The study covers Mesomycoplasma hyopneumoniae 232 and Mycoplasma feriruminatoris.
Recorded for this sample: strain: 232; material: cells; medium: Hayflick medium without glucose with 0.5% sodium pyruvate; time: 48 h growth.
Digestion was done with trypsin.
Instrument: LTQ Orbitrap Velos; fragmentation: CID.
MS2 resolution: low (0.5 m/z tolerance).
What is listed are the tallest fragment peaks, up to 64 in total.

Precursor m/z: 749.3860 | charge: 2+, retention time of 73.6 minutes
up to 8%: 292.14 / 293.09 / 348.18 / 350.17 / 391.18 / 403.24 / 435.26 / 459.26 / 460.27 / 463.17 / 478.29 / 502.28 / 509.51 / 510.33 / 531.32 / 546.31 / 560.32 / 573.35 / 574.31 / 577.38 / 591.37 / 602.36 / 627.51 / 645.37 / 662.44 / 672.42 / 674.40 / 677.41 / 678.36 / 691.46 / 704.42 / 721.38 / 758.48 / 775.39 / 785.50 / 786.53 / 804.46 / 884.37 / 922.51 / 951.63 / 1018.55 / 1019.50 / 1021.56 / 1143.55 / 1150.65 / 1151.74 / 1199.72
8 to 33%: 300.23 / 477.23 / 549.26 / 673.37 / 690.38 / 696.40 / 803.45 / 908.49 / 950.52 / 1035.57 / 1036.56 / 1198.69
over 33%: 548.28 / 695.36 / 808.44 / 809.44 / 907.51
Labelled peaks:
* 348.18 = y_3 +NSK
* 477.23 = y_4 +E
* 548.28 = y_5 +A
* 695.36 = y_6 +F
* 808.44 = y_7 +I
* 907.51 = y_8 +V
* 1035.57 = y_9 +Q
* 1198.69 = y_10 +Y
* 300.23 = b_3 +LGE
* 463.17 = b_4 +Y
* 591.37 = b_5 +Q
* 690.38 = b_6 +V
* 803.45 = b_7 +I
* 950.52 = b_8 +F
* 1021.56 = b_9 +A
* 1150.65 = b_10 +E
* 459.26 = y_4-H2O
* 531.32 = y_5-NH3
* 677.41 = y_6-H2O
* 678.36 = y_6-NH3
* 1018.55 = y_9-NH3
* 573.35 = b_5-H2O
* 574.31 = b_5-NH3
* 672.42 = b_6-H2O
* 673.37 = b_6-NH3
* 785.50 = b_7-H2O
* 435.26 = a_4
* 922.51 = a_8
* 478.29 = y_4 13C
* 549.26 = y_5 13C
* 674.40 = b_6-NH3 13C
* 691.46 = b_6 13C
* 696.40 = y_6 13C
* 804.46 = b_7 13C
* 809.44 = y_7 13C
* 908.49 = y_8 13C
* 951.63 = b_8 13C
* 1019.50 = y_9-NH3 13C
* 1036.56 = y_9 13C
* 1151.74 = b_10 13C
* 1199.72 = y_10 13C
Peptide matches: {"LGEYQVIFAENSK": "high"}
Mods: none
Share of listed intensity explained: 86%
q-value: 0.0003
Measured neutral mass: 1496.757 Da
Order not fixed by the main ion series: L1-E3, N11-K13